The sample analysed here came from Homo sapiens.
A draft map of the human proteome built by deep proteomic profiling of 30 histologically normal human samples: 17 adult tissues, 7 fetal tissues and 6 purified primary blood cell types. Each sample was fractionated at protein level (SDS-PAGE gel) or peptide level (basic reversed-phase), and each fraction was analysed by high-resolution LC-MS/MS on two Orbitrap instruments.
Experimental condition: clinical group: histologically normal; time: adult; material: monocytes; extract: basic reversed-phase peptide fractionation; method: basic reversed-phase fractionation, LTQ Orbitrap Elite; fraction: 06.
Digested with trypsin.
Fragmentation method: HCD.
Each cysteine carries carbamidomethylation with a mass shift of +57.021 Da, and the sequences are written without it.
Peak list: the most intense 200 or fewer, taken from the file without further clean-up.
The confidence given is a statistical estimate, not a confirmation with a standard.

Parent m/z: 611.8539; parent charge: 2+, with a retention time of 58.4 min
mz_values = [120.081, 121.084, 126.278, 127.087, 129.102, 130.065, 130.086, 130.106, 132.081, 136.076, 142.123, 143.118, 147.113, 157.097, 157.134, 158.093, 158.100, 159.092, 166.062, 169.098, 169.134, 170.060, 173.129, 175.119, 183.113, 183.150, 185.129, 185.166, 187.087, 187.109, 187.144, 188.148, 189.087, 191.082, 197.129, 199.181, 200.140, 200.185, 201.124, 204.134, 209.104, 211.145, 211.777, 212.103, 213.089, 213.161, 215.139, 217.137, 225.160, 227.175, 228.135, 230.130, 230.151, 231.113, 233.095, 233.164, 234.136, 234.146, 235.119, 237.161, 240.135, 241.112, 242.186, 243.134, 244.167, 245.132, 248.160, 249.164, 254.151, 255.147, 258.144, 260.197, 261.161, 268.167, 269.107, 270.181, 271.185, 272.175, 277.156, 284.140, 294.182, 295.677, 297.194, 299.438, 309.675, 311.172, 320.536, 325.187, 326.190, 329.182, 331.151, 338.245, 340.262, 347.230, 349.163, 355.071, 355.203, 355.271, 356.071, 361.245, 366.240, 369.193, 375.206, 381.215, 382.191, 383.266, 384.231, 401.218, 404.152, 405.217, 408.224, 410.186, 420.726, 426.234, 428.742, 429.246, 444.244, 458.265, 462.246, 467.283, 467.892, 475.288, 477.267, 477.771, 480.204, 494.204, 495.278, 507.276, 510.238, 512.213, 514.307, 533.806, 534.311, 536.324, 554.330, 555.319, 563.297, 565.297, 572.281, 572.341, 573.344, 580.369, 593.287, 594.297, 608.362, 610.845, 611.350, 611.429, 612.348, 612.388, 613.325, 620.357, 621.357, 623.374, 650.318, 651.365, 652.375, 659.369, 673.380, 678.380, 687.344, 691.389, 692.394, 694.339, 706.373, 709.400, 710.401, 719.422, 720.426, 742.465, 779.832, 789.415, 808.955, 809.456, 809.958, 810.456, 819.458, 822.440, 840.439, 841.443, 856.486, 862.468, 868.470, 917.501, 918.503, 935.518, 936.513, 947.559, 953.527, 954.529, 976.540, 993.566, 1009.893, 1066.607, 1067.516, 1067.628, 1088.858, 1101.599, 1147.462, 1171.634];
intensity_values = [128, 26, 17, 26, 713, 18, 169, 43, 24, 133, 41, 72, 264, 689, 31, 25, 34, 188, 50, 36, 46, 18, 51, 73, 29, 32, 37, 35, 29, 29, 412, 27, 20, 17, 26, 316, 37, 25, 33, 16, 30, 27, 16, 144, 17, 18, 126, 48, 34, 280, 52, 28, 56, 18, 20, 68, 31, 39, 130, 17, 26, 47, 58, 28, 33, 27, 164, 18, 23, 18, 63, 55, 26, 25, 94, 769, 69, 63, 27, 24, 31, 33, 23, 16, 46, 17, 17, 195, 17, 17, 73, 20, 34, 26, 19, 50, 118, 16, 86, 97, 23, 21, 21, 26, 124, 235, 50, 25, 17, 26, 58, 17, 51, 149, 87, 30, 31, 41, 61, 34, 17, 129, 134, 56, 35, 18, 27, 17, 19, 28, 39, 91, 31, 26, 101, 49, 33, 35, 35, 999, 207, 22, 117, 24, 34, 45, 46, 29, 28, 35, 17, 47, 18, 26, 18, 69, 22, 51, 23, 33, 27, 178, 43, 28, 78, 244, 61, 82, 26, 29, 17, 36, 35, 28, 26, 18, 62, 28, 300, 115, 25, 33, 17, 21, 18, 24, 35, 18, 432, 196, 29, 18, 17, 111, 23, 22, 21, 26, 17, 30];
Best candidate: [Carbamyl]-LLLMHPNLTK
Reliability: 99%
Chemical formula: C55H95N15O14S
Calculated monoisotopic mass: 1221.6904 Da
Bonds covered: 9 of 9
Source protein: Transmembrane protein 214 (TMEM214, Q6NUQ4)
Residues the ladder does not order: none
Assignments:
y(1)	147.113
y(2)	248.160
y(3)	361.245
y(4)	475.288
y(5)	572.341
y(6)	709.400
y(6)^2+	355.203
y(7)	840.439
y(7)^2+	420.726
y(8)	953.527
y(8)^2+	477.267
y(9)	1066.607
y(9)^2+	533.806
b(1)	157.097
b(2)	270.181
b(3)	383.266
b(4)	514.307
b(5)	651.365
b(7)	862.468
y(1)-NH3	130.086
y(2)-H2O	230.151
y(4)-NH3	458.265
y(5)-H2O	554.330
y(5)-NH3	555.319
y(6)-H2O	691.389
y(8)-H2O	935.518
a(1)	129.102
a(2)	242.186
a(3)	355.271
a(5)	623.374
internal LT-CO	187.144
internal LT-H2O	197.129
internal LL-CO	199.181
internal NL-CO	200.140
internal PN	212.103
internal LT	215.139
internal LM-CO	217.137
internal LL	227.175
internal NL	228.135
internal HP	235.119
internal MH-CO	241.112
internal LM	245.132
internal MH	269.107
internal NLT-H2O	311.172
internal PNL	325.187
internal NLT	329.182
internal HPN	349.163
internal LMH	382.191
internal PNLT	426.234
internal HPNL	462.246
internal MHPN	480.204
internal LLMH	495.278
a(1) 13C	130.106
b(1) 13C	158.100
internal LT-CO 13C	188.148
internal LL-CO 13C	200.185
y(2) 13C	249.164
b(2) 13C	271.185
internal PNL 13C	326.190
y(8)^2+ 13C	477.771
y(9)^2+ 13C	534.311
y(5) 13C	573.344
y(6)-H2O 13C	692.394
y(6) 13C	710.401
y(7) 13C	841.443
y(8) 13C	954.529